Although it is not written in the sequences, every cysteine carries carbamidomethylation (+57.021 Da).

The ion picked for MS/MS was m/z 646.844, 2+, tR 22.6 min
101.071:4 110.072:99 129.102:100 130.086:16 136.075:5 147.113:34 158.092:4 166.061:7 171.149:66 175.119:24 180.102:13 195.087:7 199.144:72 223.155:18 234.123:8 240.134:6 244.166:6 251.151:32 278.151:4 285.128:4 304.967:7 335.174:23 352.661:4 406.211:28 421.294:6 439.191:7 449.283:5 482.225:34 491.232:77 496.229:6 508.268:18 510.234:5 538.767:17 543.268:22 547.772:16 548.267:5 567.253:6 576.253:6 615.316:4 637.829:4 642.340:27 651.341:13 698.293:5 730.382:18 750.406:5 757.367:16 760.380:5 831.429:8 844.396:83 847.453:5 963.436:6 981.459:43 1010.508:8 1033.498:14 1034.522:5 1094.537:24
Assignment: VVLHSDVHAGMK
Est. probability: 0.99
Elemental formula: C56H93N17O16S
Monoisotopic mass: 1291.6707 Da
Cleavages seen: 10 of 11
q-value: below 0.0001
Measured neutral mass: 1291.673 Da
Fragment assignments:
101.071 4 unassigned
110.072 99 imm. H
129.102 100 y(1)-H2O
130.086 16 y(1)-NH3
136.075 5 unassigned
147.113 34 y(1)
158.092 4 unassigned
166.061 7 unassigned
171.149 66 a(2)
175.119 24 unassigned
180.102 13 unassigned
195.087 7 unassigned
199.144 72 b(2)
223.155 18 LH-CO internal
234.123 8 unassigned
240.134 6 unassigned
244.166 6 unassigned
251.151 32 LH internal
278.151 4 y(2)
285.128 4 unassigned
304.967 7 unassigned
335.174 23 y(3)
352.661 4 unassigned
406.211 28 y(4)
421.294 6 a(4)
439.191 7 HSDV internal
449.283 5 b(4)
482.225 34 y(9)-H2O++
491.232 77 y(9)++
496.229 6 unassigned
508.268 18 b(10)++
510.234 5 unassigned
538.767 17 y(10)-H2O++
543.268 22 y(5)
547.772 16 y(10)++
548.267 5 unassigned
567.253 6 unassigned
576.253 6 unassigned
615.316 4 unassigned
637.829 4 prec-H2O++
642.340 27 y(6)
651.341 13 b(6)
698.293 5 unassigned
730.382 18 unassigned
750.406 5 b(7)
757.367 16 y(7)
760.380 5 unassigned
831.429 8 unassigned
844.396 83 y(8)
847.453 5 unassigned
963.436 6 y(9)-H2O
981.459 43 y(9)
1010.508 8 unassigned
1033.498 14 unassigned
1034.522 5 unassigned
1094.537 24 y(10)

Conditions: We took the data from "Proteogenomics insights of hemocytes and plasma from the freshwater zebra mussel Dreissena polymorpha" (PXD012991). Sample origin: Dreissena polymorpha. Proteins were digested with trypsin. Measured on Q Exactive.